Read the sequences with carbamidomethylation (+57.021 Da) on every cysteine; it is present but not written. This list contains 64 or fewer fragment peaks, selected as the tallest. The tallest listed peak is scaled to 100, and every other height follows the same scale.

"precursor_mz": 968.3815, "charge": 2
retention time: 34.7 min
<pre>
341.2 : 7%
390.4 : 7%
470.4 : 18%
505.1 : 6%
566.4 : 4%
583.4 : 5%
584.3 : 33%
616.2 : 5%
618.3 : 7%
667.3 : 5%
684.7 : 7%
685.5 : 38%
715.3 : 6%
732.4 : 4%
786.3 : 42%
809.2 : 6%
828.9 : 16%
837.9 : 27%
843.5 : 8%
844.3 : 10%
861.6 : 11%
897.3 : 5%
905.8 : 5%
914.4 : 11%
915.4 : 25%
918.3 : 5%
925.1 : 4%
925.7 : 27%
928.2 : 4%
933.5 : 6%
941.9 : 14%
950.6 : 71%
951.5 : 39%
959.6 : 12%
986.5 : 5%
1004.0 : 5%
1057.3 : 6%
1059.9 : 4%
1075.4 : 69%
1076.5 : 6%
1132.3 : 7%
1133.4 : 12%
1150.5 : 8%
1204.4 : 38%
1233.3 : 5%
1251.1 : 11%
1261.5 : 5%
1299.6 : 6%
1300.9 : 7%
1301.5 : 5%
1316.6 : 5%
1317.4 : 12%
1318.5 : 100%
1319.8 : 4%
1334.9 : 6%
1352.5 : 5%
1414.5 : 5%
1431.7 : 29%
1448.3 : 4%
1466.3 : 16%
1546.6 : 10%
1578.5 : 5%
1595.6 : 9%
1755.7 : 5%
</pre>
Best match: TCQDINECETTNECR(+6.02)
Match confidence: very strong, 99%
Mods: a heavy SILAC label on R15 | Precursor error: -0.8 ppm | Intensity explained: 68% | Bonds covered: 13 of 14 | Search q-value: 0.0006 | Protein match: EGF-containing fibulin-like extracellular matrix protein 1 (Efemp1, Q8BPB5) | Protein positions: 331-345 | Organism: Mus musculus | Observed mass: 1934.748 Da
Fragment annotation: y(10) = 1318.5; y(8) = 1075.4; y(6) = 786.3; y(5) = 685.5; y(9) = 1204.4; y(4) = 584.3; y(11) = 1431.7; y(13)^2 = 837.9; y(7) = 915.4; y(3) = 470.4; b(12) = 1466.3; y(13)-H2O^2 = 828.9; b(9)-NH3 = 1133.4; prec-H2O^2 = 959.6; b(7) = 861.6; y(12) = 1546.6; b(7)-NH3 = 844.3; b(13) = 1595.6; b(9) = 1150.5; b(7)-H2O = 843.5; b(9)-H2O = 1132.3; b(5) = 618.3; b(3) = 390.4; y(2) = 341.2; b(4) = 505.1; y(8)-H2O = 1057.3; b(6)-NH3 = 715.3; y(8) M+1 = 1076.5; y(10)-NH3 = 1301.5; b(14) = 1755.7; b(13)-NH3 = 1578.5; b(11) = 1352.5; y(5)-H2O = 667.3; y(11)-NH3 = 1414.5; y(7)-H2O = 897.3; b(6) = 732.4; y(4)-H2O = 566.4

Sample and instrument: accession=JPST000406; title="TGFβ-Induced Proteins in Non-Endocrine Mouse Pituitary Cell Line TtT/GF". The sample was obtained from Mus musculus. Sample details: strain: TtT/GF; material: cultured cells; silac mix: vehicle (light) and SB431542 TGFβ receptor I inhibitor (heavy); fraction: fraction 1. Proteins were proteolysed with trypsin. Instrument used: LTQ Orbitrap. Fragment masses are of low resolution, good to about 0.5 m/z.